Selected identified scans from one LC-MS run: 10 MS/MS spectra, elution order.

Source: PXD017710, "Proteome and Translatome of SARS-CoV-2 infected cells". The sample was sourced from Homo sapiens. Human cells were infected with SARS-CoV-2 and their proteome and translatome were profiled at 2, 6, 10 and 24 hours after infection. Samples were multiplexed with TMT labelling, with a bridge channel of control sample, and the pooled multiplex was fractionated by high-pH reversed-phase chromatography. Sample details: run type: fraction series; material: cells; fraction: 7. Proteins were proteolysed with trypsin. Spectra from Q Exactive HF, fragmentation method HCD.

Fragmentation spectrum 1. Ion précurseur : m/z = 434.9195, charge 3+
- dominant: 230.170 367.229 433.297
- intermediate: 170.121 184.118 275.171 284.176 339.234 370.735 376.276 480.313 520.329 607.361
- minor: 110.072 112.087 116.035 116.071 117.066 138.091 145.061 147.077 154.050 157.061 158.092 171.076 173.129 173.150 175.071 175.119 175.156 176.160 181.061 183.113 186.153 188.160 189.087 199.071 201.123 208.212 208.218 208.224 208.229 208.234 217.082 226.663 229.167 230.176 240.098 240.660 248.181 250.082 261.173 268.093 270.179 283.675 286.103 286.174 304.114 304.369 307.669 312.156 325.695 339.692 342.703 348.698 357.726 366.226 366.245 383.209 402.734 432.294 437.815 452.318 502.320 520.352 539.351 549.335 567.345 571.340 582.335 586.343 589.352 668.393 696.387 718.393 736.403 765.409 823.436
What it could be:
1. (+229.16)-HLSESSGK(+229.16) [almost certain, 99%]
Peak annotations: 110.072 H immonium, 117.066 int(SG-CO), 145.061 int(SG), 147.077 int(SS-CO), 157.061 int(SS-H2O), 173.129 int(LS-CO), 175.071 int(SS), 183.113 int(LS-H2O), 184.118 b1++, 189.087 int(SE-CO), 199.071 int(SE-H2O), 201.123 int(LS), 217.082 int(SE), 230.170 tag ion, 240.660 b2++, 275.171 b3-H2O++, 284.176 b3++, 286.103 int(SES-H2O), 304.114 int(SES), 339.234 a1, 339.692 b4-H2O++, 348.698 b4++, 367.229 b1, 376.276 y1, 383.209 b5-H2O++, 433.297 y2, 452.318 a2, 480.313 b2, 502.320 y3-H2O, 520.329 y3, 539.351 a3, 549.335 b3-H2O, 567.345 b3, 589.352 y4-H2O, 607.361 y4, 668.393 a4, 696.387 b4, 718.393 y5-H2O, 736.403 y5, 765.409 b5-H2O, 823.436 y6

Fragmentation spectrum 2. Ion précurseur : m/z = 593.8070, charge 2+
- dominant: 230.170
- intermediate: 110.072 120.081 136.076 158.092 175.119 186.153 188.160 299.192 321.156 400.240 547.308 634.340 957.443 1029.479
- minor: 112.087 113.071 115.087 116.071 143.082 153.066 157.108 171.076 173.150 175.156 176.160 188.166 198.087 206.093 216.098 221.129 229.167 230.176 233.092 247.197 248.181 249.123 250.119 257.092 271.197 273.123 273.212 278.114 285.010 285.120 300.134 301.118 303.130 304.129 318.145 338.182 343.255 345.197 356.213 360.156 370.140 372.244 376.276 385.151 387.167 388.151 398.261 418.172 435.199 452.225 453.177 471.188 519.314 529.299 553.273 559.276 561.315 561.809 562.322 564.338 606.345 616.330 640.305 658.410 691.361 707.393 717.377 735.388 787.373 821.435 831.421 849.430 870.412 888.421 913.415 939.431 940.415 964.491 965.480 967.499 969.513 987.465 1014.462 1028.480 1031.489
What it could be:
1. (+229.16)-S(-18.01)TFSTNYR [highly likely, 90%]
Peak annotations: 112.087 R-NH3 immonium, 120.081 F immonium, 136.076 Y immonium, 157.108 y1-H2O, 158.092 y1-NH3, 175.119 y1, 230.170 tag ion, 271.197 a1, 285.120 int(STN-H2O), 299.192 b1, 303.130 int(STN), 321.156 y2-NH3, 338.182 y2, 372.244 a2, 400.240 b2, 435.199 y3-NH3, 452.225 y3, 519.314 a3, 529.299 b3-H2O, 547.308 b3, 553.273 y4, 606.345 a4, 616.330 b4-H2O, 634.340 b4, 640.305 y5, 707.393 a5, 717.377 b5-H2O, 735.388 b5, 787.373 y6, 821.435 a6, 831.421 b6-H2O, 849.430 b6, 870.412 y7-H2O, 888.421 y7

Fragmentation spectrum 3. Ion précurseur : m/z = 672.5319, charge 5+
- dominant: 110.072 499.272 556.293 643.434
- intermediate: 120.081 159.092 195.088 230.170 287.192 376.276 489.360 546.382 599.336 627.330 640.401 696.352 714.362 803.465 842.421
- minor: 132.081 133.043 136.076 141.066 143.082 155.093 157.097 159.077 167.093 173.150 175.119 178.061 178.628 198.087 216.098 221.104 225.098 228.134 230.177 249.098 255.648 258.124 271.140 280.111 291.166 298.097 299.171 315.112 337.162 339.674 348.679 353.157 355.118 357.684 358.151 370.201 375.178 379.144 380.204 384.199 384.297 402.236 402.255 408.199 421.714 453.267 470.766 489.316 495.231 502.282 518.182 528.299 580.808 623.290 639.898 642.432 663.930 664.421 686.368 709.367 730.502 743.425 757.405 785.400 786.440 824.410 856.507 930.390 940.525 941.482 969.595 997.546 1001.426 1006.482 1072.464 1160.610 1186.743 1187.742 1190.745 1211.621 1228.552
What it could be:
1. (+229.16)-GPN(+0.98)GASAGVAAQHSQC(+57.02)FAAWYGHC(+57.02)PGLK(+229.16) [almost certain, 98%]
Peak annotations: 110.072 H immonium, 120.081 F immonium, 133.043 C(cam) immonium, 136.076 Y immonium, 141.066 int(AS-H2O), 143.082 int(AA), 157.097 int(GV), 159.077 int(AS), 159.092 W immonium, 167.093 int(GH-CO), 195.088 int(GH), 198.087 int(SQ-H2O), 216.098 int(SQ), 225.098 int(HS), 228.134 int(AGV), 230.170 tag ion, 258.124 int(AW), 271.140 int(AAQ), 287.192 b1, 298.097 int(HC(+57.02)), 299.171 int(AGVA), 315.112 int(C(+57.02)PG), 337.162 int(AQH), 353.157 int(QHS), 355.118 int(GHC(+57.02)), 358.151 int(YGH), 376.276 y1, 379.144 int(C(+57.02)FA), 402.236 y5++, 408.199 int(AAQH), 470.766 y6++, 489.360 y2, 499.272 b3, 518.182 int(YGHC(+57.02)), 528.299 a4, 546.382 y3, 556.293 b4, 580.808 y8++, 599.336 a5, 627.330 b5, 643.434 y4, 686.368 a6, 696.352 b6-H2O, 709.367 y10++, 714.362 b6, 757.405 a7, 785.400 b7, 786.440 y5-NH3, 803.465 y5, 824.410 b8-H2O, 842.421 b8, 940.525 y6, 941.482 b9, 997.546 y7, 1160.610 y8, 1211.621 b12

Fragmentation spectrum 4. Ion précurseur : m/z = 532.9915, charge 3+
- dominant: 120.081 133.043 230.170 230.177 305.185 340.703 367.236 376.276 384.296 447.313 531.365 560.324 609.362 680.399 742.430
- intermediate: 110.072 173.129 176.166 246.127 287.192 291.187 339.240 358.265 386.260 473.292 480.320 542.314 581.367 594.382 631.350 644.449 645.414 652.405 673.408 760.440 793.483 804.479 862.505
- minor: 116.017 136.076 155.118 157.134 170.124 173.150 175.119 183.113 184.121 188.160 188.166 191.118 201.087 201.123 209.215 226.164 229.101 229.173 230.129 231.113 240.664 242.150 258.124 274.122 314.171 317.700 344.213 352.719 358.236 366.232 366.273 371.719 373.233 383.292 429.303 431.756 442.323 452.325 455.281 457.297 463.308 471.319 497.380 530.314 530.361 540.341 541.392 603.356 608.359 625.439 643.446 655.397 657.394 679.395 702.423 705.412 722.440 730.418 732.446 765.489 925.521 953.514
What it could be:
1. (+229.16)-GVSSLSIQFAK(+229.16) with an M+2 precursor [almost certain, 99%]
Peak annotations: 120.081 F immonium, 230.170 tag ion, 287.192 b1, 358.265 a2, 376.276 y1, 386.260 b2, 429.303 y2-H2O, 447.313 y2, 455.281 b3-H2O, 473.292 b3, 542.314 b4-H2O, 560.324 b4, 594.382 y3, 645.414 a5, 655.397 b5-H2O, 673.408 b5, 705.412 y4-NH3, 722.440 y4, 732.446 a6, 742.430 b6-H2O, 760.440 b6

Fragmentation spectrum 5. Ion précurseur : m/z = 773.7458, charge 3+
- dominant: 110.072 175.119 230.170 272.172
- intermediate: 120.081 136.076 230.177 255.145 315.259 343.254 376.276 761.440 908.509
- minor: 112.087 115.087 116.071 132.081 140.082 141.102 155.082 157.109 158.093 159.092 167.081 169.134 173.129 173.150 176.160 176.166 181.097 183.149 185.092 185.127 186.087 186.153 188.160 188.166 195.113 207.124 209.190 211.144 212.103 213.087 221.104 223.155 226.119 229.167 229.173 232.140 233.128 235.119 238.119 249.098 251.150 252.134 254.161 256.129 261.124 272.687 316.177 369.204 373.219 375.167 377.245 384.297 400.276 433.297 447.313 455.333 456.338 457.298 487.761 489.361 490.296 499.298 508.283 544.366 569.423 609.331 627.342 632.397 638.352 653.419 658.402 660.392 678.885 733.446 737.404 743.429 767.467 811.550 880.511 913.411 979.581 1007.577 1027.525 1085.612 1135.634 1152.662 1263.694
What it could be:
1. (+229.16)-IGPYTFVQQHLM(+15.99)IGTDPR with an M+1 precursor [almost certain, 99%]
Peak annotations: 110.072 H immonium, 112.087 R-NH3 immonium, 120.081 F immonium, 136.076 Y immonium, 155.082 int(GP), 157.109 y1-H2O, 158.093 y1-NH3, 175.119 y1, 185.092 int(DP-CO), 213.087 int(DP), 223.155 int(HL-CO), 230.170 tag ion, 233.128 int(PY-CO), 251.150 int(HL), 254.161 y2-H2O, 255.145 y2-NH3, 261.124 int(PY), 272.172 y2, 315.259 a1, 343.254 b1, 400.276 b2, 632.397 a4, 660.392 b4, 733.446 a5, 743.429 b5-H2O, 761.440 b5, 880.511 a6, 908.509 b6, 979.581 a7, 1007.577 b7, 1135.634 b8, 1263.694 b9

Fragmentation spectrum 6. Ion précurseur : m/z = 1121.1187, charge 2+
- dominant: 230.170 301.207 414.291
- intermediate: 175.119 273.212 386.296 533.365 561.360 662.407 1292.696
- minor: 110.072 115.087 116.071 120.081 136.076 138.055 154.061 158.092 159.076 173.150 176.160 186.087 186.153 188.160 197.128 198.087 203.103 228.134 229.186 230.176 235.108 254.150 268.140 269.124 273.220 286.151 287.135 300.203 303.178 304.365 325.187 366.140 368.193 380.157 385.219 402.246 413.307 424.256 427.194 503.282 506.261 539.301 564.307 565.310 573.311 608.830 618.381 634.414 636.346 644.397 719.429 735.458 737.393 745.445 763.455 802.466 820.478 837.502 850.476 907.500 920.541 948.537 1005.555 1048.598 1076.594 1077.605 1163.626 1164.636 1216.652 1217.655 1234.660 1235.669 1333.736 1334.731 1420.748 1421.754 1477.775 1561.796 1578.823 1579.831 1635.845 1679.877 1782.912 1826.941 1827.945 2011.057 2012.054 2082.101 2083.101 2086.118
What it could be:
1. (+229.16)-AIFTTGQGASAVGLTAYVQR with an M+1 precursor [almost certain, 99%]
Peak annotations: 120.081 F immonium, 136.076 Y immonium, 158.092 y1-NH3, 159.076 int(TG), 175.119 y1, 186.087 int(GQ), 203.103 int(TT), 228.134 int(VQ), 230.170 tag ion, 235.108 int(AY), 269.124 int(TGQ-H2O), 273.212 a1, 286.151 y2-NH3, 287.135 int(TGQ), 301.207 b1, 303.178 y2, 385.219 y3-NH3, 386.296 a2, 402.246 y3, 414.291 b2, 533.365 a3, 539.301 y10++, 561.360 b3, 565.310 y4, 634.414 a4, 636.346 y5, 644.397 b4-H2O, 662.407 b4, 735.458 a5, 737.393 y6, 745.445 b5-H2O, 763.455 b5, 802.466 b6-H2O, 820.478 b6, 850.476 y7, 907.500 y8, 920.541 a7, 948.537 b7, 1005.555 b8, 1048.598 a9, 1076.594 b9, 1077.605 y10, 1163.626 b10, 1164.636 y11, 1216.652 b11-H2O, 1217.655 b11-H2O M+1, 1234.660 b11, 1235.669 y12, 1292.696 y13, 1333.736 b12, 1334.731 b12 M+1, 1420.748 y14, 1421.754 y14 M+1, 1477.775 y15, 1561.796 y16-NH3, 1578.823 y16, 1579.831 y16 M+1, 1679.877 y17, 1826.941 y18, 1827.945 y18 M+1

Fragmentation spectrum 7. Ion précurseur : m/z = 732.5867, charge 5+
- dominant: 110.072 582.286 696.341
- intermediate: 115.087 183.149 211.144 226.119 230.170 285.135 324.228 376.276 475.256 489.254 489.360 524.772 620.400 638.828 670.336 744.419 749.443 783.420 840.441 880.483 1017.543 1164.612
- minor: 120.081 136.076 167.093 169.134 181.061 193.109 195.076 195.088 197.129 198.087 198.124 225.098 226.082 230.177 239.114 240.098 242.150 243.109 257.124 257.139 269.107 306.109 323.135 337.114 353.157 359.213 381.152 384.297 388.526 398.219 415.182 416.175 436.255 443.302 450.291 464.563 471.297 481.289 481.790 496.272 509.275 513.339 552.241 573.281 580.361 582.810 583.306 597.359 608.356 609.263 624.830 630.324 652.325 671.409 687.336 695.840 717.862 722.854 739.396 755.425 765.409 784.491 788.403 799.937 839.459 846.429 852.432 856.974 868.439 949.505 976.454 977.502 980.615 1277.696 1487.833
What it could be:
1. (+229.16)-EHSSLGHADLDALQQNPQPLIFHMEMLK(+229.16) with an M+1 precursor [almost certain, 99%]
Peak annotations: 110.072 H immonium, 120.081 F immonium, 167.093 int(GH-CO), 183.149 int(PL-CO), 195.088 int(GH), 198.124 int(PQ-CO), 211.144 int(PL), 225.098 int(HS), 226.119 int(PQ), 230.170 tag ion, 242.150 int(LQ), 243.109 int(QN), 257.124 int(QQ), 257.139 int(FH-CO), 269.107 int(HM), 285.135 int(FH), 324.228 int(PLI), 359.213 b1, 376.276 y1, 381.152 int(GHAD), 388.526 b9+++, 398.219 int(IFH), 415.182 int(ADLD), 416.175 int(FHM), 436.255 int(PQPL), 464.563 b11+++, 471.297 int(PLIF), 489.254 b7++, 489.360 y2, 496.272 b2, 509.275 y6++, 524.772 b8++, 573.281 b9-H2O++, 582.286 b9++, 582.810 y7++, 583.306 b3, 608.356 int(PLIFH), 620.400 y3, 638.828 b10++, 652.325 b4-H2O, 670.336 b4, 687.336 b11-H2O++, 696.341 b11++, 722.854 b12-H2O++, 739.396 int(PLIFHM), 744.419 y10++, 749.443 y4, 755.425 a5, 765.409 b5-H2O, 783.420 b5, 788.403 b13++, 799.937 y11-NH3++, 840.441 b6, 852.432 b14++, 856.974 y12++, 880.483 y5, 949.505 a7, 977.502 b7, 1017.543 y6, 1164.612 y7, 1277.696 y8, 1487.833 y10

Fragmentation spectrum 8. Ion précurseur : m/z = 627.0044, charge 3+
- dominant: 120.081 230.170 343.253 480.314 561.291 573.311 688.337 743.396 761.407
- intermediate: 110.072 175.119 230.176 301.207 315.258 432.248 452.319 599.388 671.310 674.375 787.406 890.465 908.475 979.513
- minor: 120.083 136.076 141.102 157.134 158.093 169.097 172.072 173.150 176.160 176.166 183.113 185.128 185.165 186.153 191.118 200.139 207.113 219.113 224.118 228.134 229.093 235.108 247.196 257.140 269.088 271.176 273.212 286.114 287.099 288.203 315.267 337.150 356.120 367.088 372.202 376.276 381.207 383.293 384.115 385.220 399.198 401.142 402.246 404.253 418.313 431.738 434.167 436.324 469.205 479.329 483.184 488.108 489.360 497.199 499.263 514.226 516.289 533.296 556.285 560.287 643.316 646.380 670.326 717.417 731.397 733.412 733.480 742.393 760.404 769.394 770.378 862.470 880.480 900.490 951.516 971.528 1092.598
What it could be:
1. (+229.16)-AMELSFALVN(+0.98)GNNIR [almost certain, 99%]
Peak annotations: 120.081 F immonium, 157.134 int(AL-CO), 158.093 y1-NH3, 172.072 int(GN), 175.119 y1, 185.128 int(AL), 191.118 int(FA-CO), 200.139 int(NI-CO), 207.113 int(SF-CO), 219.113 int(FA), 228.134 int(NI), 229.093 int(NN), 230.170 tag ion, 235.108 int(SF), 271.176 y2-NH3, 273.212 a1, 286.114 int(GNN), 287.099 int(N(+0.98)GN), 288.203 y2, 301.207 b1, 385.220 y3-NH3, 399.198 int(GNNI), 401.142 int(N(+0.98)GNN), 402.246 y3, 404.253 a2, 432.248 b2, 499.263 y4-NH3, 516.289 y4, 533.296 a3, 556.285 y5-NH3, 561.291 b3, 573.311 y5, 646.380 a4, 671.310 y6-NH3, 674.375 b4, 688.337 y6, 733.412 a5, 743.396 b5-H2O, 761.407 b5, 770.378 y7-NH3, 787.406 y7, 880.480 a6, 890.465 b6-H2O, 900.490 y8, 908.475 b6, 951.516 a7, 971.528 y9, 979.513 b7, 1092.598 b8

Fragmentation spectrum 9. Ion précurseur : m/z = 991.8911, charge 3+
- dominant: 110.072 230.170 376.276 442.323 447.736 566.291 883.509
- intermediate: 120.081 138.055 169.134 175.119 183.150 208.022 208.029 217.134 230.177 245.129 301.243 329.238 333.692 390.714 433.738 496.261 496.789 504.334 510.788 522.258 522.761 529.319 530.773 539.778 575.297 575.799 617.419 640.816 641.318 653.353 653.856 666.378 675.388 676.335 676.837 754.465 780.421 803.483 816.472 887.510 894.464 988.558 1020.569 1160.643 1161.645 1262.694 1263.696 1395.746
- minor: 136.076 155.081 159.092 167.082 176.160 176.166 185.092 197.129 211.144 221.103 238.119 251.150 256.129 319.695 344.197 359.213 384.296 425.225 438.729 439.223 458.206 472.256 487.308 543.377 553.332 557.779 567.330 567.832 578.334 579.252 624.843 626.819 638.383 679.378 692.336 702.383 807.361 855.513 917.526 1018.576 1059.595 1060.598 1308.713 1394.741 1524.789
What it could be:
1. (+229.16)-VIPSQEHLN(+0.98)GPLPVPFTNGEIQK(+229.16) [almost certain, 98%]
Peak annotations: 110.072 H immonium, 120.081 F immonium, 230.170 tag ion, 301.243 a1, 329.238 b1, 344.197 int(VPF), 376.276 y1, 442.323 b2, 487.308 y2-NH3, 504.334 y2, 510.788 b7++, 567.330 b8++, 579.252 int(PSQEH), 617.419 y3, 624.843 b9++, 653.353 b10++, 653.856 b10++ M+1, 692.336 int(PSQEHL), 754.465 b5, 803.483 y5, 855.513 a6, 883.509 b6, 917.526 y6, 1018.576 y7, 1020.569 b7, 1262.694 y9, 1263.696 y9 M+1

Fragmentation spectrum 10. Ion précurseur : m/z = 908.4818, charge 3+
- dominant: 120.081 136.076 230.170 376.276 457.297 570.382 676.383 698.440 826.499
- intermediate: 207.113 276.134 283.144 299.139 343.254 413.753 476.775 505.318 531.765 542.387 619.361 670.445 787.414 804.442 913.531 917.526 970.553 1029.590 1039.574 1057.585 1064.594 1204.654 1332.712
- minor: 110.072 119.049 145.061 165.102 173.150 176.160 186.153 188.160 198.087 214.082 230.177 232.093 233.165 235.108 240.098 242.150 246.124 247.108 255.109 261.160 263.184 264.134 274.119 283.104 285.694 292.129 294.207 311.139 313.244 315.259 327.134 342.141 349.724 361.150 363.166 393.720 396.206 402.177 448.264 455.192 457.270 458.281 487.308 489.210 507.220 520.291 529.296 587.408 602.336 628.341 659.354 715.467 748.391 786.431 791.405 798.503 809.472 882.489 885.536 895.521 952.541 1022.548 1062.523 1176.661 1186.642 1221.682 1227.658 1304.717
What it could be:
1. (+229.16)-LNLQQSGSFQYYFLQGNEK(+229.16) with an M+1 precursor [almost certain, 99%]
Peak annotations: 120.081 F immonium, 136.076 Y immonium, 145.061 int(SG), 207.113 int(SF-CO), 214.082 int(SGS-H2O), 230.170 tag ion, 232.093 int(SGS), 233.165 int(FL-CO), 235.108 int(SF), 242.150 int(LQ), 261.160 int(FL), 264.134 int(QY-CO), 276.134 int(FQ), 283.144 int(YF-CO), 292.129 int(QY), 299.139 int(YY-CO), 311.139 int(YF), 315.259 a1, 327.134 int(YY), 343.254 b1, 363.166 int(SFQ), 376.276 y1, 393.720 y5-H2O++, 455.192 int(QYY), 457.297 b2, 487.308 y2-H2O, 505.318 y2, 542.387 a3, 570.382 b3, 602.336 y3-NH3, 619.361 y3, 659.354 y4-NH3, 670.445 a4, 676.383 y4, 698.440 b4, 786.431 y5-H2O, 787.414 y5-NH3, 798.503 a5, 804.442 y5, 809.472 b5-NH3, 826.499 b5, 885.536 a6, 895.521 b6-H2O, 913.531 b6, 917.526 y6, 952.541 b7-H2O, 970.553 b7, 1029.590 a8, 1039.574 b8-H2O, 1057.585 b8, 1064.594 y7, 1176.661 a9, 1186.642 b9-H2O, 1204.654 b9, 1227.658 y8, 1304.717 a10, 1332.712 b10